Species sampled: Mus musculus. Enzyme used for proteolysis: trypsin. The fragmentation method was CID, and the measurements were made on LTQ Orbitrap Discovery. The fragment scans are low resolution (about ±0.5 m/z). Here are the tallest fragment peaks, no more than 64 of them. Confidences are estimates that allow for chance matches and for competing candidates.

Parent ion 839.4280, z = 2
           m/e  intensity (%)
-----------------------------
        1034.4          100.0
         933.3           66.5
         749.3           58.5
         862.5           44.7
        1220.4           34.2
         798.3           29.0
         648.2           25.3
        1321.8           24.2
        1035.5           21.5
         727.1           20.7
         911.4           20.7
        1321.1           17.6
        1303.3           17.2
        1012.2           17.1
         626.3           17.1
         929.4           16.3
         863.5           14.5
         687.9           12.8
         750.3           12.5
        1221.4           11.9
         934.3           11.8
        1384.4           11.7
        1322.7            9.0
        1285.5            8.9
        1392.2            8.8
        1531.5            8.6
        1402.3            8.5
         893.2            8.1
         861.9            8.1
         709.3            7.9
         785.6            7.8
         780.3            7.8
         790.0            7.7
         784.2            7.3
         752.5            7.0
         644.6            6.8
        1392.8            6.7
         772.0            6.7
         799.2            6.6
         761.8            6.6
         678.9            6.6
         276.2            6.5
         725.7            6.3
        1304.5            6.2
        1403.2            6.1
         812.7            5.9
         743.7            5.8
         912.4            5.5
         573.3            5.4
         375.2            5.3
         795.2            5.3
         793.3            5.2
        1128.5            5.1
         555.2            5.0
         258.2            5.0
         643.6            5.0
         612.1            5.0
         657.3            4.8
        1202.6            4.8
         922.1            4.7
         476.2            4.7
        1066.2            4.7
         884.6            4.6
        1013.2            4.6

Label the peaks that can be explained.
276.2 y2+, 375.2 y3+, 626.3 b6-H2O+, 648.2 y5+, 687.9 y12-H2O++, 727.1 b7-H2O+, 749.3 y6+, 750.3 y6+ isotope, 790.0 y14++, 798.3 b8-H2O+, 799.2 b8-H2O+ isotope, 862.5 y7+, 863.5 y7+ isotope, 911.4 b9-H2O+, 912.4 b9-H2O+ isotope, 929.4 b9+, 933.3 y8+, 934.3 y8+ isotope, 1012.2 b10-H2O+, 1013.2 b10-H2O+ isotope, 1034.4 y9+, 1035.5 y9+ isotope, 1202.6 y10-H2O+, 1220.4 y10+, 1221.4 y10+ isotope, 1285.5 b12-H2O+, 1321.8 y11+, 1322.7 y11+ isotope, 1384.4 b13-H2O+, 1402.3 b13+, 1403.2 b13+ isotope, 1531.5 b14+

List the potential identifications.
  VGEATE(+57.02)TALTC(+57.02)LVEK | 90%

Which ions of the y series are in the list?
y2, y3, y5, y6, y7, y8, y9, y10, y11 and y14.

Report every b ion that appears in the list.
b9, b13 and b14.

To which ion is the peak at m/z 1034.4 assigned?
The ion observed at m/z 1034.4 is y9+. It represents the last 9 residues (TALTCLVEK), charge 1+.